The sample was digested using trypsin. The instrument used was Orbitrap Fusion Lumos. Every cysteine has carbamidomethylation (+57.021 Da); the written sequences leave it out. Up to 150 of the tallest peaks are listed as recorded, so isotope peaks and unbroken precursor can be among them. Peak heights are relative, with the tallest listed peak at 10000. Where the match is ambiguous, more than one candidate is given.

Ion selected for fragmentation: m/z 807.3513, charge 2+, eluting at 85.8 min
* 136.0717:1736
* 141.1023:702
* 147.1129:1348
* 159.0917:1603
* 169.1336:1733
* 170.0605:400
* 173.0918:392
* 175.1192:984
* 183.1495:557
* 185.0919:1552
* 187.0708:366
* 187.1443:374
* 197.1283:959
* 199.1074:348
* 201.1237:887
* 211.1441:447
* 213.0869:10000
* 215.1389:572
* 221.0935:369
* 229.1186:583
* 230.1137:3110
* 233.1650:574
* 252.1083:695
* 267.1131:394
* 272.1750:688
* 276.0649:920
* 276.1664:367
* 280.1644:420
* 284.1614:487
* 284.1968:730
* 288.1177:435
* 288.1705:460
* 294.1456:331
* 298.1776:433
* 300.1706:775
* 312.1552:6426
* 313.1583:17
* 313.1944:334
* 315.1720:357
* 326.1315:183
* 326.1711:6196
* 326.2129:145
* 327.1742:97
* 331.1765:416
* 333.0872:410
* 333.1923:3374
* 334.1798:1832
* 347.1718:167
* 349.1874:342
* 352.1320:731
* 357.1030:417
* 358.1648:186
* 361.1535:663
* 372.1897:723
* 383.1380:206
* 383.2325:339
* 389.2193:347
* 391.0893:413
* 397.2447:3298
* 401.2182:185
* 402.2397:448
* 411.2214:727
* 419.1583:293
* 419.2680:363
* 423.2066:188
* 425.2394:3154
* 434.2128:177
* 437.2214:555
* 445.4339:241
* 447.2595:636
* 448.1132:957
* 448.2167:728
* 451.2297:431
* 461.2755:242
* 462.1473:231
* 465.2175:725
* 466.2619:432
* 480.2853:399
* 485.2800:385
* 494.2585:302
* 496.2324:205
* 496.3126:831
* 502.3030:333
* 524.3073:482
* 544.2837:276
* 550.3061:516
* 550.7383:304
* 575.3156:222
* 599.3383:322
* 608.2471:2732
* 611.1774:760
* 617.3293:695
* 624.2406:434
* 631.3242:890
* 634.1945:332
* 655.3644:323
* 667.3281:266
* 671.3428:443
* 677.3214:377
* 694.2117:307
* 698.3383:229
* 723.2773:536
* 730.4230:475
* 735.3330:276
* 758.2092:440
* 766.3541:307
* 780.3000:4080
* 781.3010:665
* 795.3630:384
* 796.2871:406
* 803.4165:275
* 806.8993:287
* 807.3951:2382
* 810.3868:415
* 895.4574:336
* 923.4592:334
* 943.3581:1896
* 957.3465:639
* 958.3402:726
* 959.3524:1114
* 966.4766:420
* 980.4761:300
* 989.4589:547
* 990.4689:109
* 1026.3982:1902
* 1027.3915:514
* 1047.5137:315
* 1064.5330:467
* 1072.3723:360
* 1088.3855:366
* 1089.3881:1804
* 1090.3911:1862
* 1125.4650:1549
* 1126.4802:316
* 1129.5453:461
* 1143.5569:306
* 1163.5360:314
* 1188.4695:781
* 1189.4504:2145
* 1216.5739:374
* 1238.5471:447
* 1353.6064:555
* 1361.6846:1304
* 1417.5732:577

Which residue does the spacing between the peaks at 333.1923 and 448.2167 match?
The step is 115.0244; aspartate (D) has residue mass 115.0269 and matches it.

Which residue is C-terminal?
That is lysine (K).

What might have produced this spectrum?
VPDIVM(ox)YGDCDWK (prob. 0.95)

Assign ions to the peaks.
147.1129 y_1, 333.1923 y_2, 448.2167 y_3, 608.2471 y_4, 723.2773 y_5, 780.3000 y_6, 943.3581 y_7, 1090.3911 y_8, 1417.5732 y_11, 197.1283 b_2, 312.1552 b_3, 425.2394 b_4, 524.3073 b_5, 671.3428 b_6, 1026.3982 y_8-CH4SO, 1125.4650 y_9-CH4SO, 1238.5471 y_10-CH4SO, 294.1456 b_3-H2O, 169.1336 a_2, 284.1614 a_3, 397.2447 a_4, 496.3126 a_5, 326.1711 int PDI, 333.0872 int GDC, 391.0893 int DCD, 448.1132 int GDCD, 462.1473 int CDW, 735.3330 int PDIVM(ox)Y, 159.0917 W immonium, 313.1583 b_3 isotope, 327.1742 int PDI isotope, 781.3010 y_6 isotope

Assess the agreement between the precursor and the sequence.
Against the calculated m/z of 807.3524, the error is -1.3 ppm.